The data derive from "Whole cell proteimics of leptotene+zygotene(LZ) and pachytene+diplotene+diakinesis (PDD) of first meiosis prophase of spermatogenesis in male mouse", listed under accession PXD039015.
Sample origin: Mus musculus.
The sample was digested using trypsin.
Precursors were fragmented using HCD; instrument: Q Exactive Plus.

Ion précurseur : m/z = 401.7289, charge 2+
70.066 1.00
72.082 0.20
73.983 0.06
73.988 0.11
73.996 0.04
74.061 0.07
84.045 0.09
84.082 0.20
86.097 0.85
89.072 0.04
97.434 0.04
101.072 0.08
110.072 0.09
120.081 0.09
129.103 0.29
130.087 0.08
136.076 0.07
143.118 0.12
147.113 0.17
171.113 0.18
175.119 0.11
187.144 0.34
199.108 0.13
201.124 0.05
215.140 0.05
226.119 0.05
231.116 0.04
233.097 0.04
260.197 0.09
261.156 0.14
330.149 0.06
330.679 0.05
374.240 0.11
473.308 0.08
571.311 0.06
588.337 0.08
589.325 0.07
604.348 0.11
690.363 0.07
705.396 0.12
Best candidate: PTMVLNK
Posterior probability: 0.99
Molecular formula: C35H63N9O10S | Calculated monoisotopic mass: 801.4419 Da | Explained intensity: 68% | Bonds covered: 6 of 6 | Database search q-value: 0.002 | Source protein: Synaptonemal complex protein 2 (Sycp2, Q9CUU3) | Precursor neutral mass: 801.443 Da | Residues the ladder does not order: none
Fragment ions:
70.066,imm. P
86.097,imm. L/I
129.103,y1-H2O
72.082,imm. V
84.082,imm. K-NH3
171.113,a2
147.113,y1
261.156,y2
199.108,b2
705.396,y6
604.348,y5
374.240,y3
473.308,y4
130.087,y1-NH3
74.061,imm. T
330.149,b3
233.097,TM internal
231.116,MV internal